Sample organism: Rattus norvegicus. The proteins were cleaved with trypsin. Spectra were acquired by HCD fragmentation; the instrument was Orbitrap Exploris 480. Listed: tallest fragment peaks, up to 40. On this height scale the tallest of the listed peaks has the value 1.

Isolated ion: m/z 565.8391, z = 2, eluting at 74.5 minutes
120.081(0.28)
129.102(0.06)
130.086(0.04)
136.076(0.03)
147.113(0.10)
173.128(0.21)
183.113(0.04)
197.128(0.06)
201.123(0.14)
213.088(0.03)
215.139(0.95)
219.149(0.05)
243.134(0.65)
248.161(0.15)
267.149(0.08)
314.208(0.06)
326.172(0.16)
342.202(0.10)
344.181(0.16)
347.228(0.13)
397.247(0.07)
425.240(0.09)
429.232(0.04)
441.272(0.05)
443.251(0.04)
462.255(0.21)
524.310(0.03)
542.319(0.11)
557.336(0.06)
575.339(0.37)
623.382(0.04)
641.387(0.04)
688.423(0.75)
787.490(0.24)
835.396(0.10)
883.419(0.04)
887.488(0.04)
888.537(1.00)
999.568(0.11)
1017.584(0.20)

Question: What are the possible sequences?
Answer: LETVILDVTK (confidence 0.99)

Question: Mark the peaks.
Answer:
mz,ion
129.102,y1-H2O
130.086,y1-NH3
147.113,y1
173.128,int(TV-CO)
183.113,int(TV-H2O)
201.123,int(TV)
215.139,a2
243.134,b2
248.161,y2
314.208,int(TVI)
326.172,b3-H2O
342.202,int(ILD)
344.181,b3
347.228,y3
425.240,b4-H2O
429.232,int(LDVT)
441.272,int(VILD)
443.251,b4
462.255,y4
575.339,y5
688.423,y6
787.490,y7
888.537,y8
999.568,y9-H2O
1017.584,y9

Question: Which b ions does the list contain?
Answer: b2, b3 and b4.

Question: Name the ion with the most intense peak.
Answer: For m/z 888.537, the assignment is y8: the last 8 residues (TVILDVTK), charge 1+.